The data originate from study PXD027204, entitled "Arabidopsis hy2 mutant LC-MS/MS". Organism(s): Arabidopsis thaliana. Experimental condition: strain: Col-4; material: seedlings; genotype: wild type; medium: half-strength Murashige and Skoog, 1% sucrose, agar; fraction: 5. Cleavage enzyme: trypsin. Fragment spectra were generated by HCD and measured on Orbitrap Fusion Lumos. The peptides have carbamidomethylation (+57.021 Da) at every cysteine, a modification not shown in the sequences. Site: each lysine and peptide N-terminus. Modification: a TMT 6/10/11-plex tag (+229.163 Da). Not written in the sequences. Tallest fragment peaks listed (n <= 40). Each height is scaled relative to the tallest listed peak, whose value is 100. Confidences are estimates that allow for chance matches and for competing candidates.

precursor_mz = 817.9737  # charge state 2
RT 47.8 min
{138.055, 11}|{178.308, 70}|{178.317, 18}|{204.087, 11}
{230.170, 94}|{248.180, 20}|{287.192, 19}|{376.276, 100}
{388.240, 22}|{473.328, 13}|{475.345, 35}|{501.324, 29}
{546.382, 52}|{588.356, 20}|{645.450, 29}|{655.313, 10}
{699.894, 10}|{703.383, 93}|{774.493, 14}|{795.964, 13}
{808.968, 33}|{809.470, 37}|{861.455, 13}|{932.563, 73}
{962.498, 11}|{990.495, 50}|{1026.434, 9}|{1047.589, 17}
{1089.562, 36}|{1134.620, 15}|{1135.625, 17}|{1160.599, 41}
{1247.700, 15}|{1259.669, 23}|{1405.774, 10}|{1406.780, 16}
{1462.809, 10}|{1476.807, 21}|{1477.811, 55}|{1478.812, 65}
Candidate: GTLSDGTEVAVK 0.99
Modifications: only the fixed ones
Monoisotopic mass: 1633.9292 Da
Precursor error: +2.2 ppm
Bond coverage: 10 of 11
Precursor neutral mass: 1633.933 Da
Stretches of unproven order: G6-T7
Fragment annotation:
{138.055, 11} unassigned|{178.308, 70} unassigned|{178.317, 18} unassigned|{204.087, 11} unassigned
{230.170, 94} intact tag|{248.180, 20} unassigned|{287.192, 19} b1|{376.276, 100} y1
{388.240, 22} b2|{473.328, 13} a3|{475.345, 35} y2|{501.324, 29} b3
{546.382, 52} y3|{588.356, 20} b4|{645.450, 29} y4|{655.313, 10} unassigned
{699.894, 10} unassigned|{703.383, 93} b5|{774.493, 14} y5|{795.964, 13} unassigned
{808.968, 33} precursor-18^2+|{809.470, 37} precursor-18^2+ iso1|{861.455, 13} b7|{932.563, 73} y7
{962.498, 11} a8|{990.495, 50} b8|{1026.434, 9} unassigned|{1047.589, 17} y8
{1089.562, 36} b9|{1134.620, 15} y9|{1135.625, 17} y9 iso1|{1160.599, 41} b10
{1247.700, 15} y10|{1259.669, 23} b11|{1405.774, 10} unassigned|{1406.780, 16} unassigned
{1462.809, 10} unassigned|{1476.807, 21} unassigned|{1477.811, 55} unassigned|{1478.812, 65} unassigned